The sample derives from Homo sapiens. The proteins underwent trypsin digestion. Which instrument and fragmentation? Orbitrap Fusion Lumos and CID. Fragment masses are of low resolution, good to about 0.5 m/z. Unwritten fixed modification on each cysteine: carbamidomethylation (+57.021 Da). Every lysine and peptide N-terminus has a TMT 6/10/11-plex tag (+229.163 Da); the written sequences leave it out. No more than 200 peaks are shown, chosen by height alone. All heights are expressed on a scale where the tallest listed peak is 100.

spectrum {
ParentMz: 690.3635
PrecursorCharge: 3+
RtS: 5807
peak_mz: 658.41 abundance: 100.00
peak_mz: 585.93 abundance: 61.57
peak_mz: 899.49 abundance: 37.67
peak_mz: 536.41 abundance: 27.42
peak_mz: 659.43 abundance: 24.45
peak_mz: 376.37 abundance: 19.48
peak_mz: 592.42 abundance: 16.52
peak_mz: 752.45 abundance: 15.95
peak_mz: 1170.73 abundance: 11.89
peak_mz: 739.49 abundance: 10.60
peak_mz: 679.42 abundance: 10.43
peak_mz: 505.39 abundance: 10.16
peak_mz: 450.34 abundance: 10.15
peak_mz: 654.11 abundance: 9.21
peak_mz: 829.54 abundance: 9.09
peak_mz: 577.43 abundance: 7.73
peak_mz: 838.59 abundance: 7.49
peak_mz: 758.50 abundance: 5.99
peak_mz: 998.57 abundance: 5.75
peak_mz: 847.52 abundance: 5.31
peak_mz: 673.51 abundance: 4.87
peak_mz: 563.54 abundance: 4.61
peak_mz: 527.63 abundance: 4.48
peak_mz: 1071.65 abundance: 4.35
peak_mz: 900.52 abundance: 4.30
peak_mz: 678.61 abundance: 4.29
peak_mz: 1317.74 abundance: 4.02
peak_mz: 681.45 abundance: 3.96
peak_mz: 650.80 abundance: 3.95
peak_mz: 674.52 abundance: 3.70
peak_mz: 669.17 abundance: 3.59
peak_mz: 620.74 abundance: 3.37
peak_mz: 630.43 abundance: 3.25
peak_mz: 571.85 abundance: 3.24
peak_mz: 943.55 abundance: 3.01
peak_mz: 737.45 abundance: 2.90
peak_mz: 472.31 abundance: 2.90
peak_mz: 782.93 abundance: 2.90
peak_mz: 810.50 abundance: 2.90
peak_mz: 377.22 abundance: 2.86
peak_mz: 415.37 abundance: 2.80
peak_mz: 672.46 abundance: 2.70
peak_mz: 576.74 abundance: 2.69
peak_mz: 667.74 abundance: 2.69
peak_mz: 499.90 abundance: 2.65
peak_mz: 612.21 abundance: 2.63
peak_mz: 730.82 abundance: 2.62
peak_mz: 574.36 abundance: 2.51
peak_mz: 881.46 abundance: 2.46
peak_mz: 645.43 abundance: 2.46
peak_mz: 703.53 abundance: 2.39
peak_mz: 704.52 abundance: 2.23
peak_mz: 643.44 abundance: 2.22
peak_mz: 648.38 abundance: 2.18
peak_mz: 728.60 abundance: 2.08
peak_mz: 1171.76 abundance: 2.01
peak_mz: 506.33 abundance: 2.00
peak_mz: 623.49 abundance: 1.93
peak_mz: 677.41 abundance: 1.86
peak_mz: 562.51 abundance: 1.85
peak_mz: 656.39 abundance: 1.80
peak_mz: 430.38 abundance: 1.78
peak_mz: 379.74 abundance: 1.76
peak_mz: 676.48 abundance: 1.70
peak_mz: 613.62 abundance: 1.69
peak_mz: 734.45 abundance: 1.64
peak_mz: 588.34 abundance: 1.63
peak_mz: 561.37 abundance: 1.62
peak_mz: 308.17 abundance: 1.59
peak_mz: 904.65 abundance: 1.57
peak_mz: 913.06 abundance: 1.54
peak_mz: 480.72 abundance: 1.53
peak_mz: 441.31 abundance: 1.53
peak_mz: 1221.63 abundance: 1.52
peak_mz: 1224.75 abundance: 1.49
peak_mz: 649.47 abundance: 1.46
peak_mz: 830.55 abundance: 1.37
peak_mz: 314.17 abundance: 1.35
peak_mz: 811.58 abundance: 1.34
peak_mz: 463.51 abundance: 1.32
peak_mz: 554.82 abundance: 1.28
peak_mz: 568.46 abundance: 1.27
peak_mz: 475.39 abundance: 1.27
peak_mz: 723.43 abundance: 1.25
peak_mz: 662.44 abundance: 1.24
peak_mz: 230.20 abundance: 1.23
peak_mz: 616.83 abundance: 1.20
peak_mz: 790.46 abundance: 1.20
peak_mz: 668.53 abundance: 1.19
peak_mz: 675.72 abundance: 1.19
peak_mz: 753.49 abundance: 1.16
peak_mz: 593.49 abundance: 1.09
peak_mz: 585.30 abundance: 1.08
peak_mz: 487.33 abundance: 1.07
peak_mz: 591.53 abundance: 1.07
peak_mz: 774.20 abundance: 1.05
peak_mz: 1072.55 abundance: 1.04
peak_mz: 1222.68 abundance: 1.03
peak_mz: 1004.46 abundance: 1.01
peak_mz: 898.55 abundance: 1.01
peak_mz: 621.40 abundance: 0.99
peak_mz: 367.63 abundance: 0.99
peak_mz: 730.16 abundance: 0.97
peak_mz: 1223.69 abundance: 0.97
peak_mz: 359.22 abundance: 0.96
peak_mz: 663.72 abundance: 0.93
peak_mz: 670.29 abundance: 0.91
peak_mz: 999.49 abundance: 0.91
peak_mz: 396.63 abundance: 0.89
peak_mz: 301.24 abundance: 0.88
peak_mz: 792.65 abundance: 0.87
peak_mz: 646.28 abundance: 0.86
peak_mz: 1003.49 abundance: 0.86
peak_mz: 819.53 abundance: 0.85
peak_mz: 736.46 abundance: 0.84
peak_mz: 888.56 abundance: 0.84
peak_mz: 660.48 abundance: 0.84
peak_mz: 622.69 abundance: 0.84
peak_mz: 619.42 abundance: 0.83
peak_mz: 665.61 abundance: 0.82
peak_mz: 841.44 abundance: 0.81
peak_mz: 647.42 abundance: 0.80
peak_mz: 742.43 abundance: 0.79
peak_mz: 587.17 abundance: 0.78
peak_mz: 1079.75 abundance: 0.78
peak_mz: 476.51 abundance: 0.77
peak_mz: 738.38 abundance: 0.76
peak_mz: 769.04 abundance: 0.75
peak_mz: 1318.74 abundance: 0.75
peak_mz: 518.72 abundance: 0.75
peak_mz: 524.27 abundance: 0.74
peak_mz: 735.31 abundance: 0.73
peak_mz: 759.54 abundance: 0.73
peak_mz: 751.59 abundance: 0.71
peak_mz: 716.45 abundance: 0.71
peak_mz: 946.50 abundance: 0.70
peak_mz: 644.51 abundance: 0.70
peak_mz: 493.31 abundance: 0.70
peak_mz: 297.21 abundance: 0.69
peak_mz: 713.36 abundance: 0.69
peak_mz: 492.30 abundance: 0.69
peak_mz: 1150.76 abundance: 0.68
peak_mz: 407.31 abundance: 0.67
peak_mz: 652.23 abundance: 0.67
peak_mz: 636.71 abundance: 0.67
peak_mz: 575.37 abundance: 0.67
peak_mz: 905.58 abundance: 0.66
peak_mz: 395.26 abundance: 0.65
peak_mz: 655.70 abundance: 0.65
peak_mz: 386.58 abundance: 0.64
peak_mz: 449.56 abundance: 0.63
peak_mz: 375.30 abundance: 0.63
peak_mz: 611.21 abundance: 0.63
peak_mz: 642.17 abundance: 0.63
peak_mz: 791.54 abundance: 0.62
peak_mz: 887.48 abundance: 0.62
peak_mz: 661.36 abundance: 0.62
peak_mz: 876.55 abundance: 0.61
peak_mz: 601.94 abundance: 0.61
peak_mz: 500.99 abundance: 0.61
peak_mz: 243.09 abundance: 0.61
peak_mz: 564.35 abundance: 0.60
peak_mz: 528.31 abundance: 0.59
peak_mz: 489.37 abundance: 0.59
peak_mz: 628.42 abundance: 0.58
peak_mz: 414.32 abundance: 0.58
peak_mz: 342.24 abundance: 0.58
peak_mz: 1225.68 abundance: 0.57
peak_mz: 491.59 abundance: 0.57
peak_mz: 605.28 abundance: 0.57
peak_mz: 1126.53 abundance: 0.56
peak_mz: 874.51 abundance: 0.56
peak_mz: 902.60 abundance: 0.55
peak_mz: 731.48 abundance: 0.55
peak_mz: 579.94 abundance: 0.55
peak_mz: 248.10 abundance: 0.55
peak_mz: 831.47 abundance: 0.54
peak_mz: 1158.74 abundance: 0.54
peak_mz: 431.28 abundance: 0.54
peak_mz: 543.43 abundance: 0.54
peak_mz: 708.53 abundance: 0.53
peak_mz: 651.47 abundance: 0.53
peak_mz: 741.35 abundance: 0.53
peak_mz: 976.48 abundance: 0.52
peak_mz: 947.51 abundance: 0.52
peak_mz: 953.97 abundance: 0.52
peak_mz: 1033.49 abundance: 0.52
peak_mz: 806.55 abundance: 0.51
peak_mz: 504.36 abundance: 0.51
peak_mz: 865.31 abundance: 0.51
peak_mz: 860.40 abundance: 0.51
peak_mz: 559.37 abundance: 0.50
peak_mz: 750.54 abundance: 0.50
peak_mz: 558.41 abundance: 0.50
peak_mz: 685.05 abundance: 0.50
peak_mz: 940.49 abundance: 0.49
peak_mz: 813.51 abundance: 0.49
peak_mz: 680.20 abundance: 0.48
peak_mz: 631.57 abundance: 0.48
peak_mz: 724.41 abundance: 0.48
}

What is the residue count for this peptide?
The peptide has 15 residues.

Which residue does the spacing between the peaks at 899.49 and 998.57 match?
It works out to 99.08, which fits valine (V) (residue mass 99.07).

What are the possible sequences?
AEGTGLANQVFCSEK
Confidence in the match: confident, 99%

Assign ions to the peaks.
376.37 y1, 377.22 y1 isotope, 415.37 b7 2+, 450.34 y5 2+, 472.31 b8 2+, 499.90 y6 2+, 505.39 y2, 506.33 y2 isotope, 536.41 b9 2+, 574.36 y3-H2O, 575.37 y3-H2O isotope, 585.93 b10 2+, 592.42 y3, 593.49 y3 isotope, 645.43 b5, 646.28 b5 isotope, 739.49 b12 2+, 752.45 y4, 753.49 y4 isotope, 758.50 b6, 759.54 b6 isotope, 829.54 b7, 830.55 b7 isotope, 838.59 b14-H2O 2+, 847.52 b14 2+, 881.46 y5-H2O, 899.49 y5, 900.52 y5 isotope, 943.55 b8, 998.57 y6, 999.49 y6 isotope, 1071.65 b9, 1072.55 b9 isotope, 1170.73 b10, 1171.76 b10 isotope, 1317.74 b11, 1318.74 b11 isotope

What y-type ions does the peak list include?
y1, y2, y3, y4, y5 and y6.